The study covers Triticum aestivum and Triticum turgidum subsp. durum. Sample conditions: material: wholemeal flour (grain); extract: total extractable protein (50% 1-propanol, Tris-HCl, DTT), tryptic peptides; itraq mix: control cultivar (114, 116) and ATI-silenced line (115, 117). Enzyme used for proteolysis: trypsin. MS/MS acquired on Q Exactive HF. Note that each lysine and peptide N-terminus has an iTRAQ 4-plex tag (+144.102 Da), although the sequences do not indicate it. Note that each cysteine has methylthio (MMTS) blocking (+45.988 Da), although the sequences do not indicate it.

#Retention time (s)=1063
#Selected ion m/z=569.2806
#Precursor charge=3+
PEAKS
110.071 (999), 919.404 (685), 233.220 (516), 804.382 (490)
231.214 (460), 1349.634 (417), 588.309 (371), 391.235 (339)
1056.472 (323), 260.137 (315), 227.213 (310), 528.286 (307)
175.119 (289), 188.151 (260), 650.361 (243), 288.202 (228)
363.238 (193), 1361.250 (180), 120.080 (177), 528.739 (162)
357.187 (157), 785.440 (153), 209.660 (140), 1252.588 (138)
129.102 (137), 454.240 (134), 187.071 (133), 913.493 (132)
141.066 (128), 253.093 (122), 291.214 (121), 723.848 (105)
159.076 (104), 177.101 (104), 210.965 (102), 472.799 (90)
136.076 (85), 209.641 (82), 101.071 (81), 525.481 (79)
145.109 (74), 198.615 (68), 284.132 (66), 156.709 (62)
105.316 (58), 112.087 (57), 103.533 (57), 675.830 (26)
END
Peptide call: DPPPVHDTDGNELR (very high, 99%)
Modifications: only the fixed ones; Molecular formula: C69[13C]3H112N21[15N]O26; Precursor error: +0.6 ppm; Explained intensity: 56%; Bond coverage: 9 of 13; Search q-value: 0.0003; Neutral mass: 1704.820 Da
Peak labels: immonium H at 110.07, immonium R-NH3 at 112.09, intact tag at 145.11, y1 at 175.12, int(HD) at 253.09, b1 at 260.14, y2 at 288.20, b2 at 357.19, int(PPPV) at 391.24, b3 at 454.24, y9++ at 528.74, y5 at 588.31, b5 at 650.36, y13++ at 723.85, y7 at 804.38, y8 at 919.40, y9 at 1056.47, y11 at 1252.59, y12 at 1349.63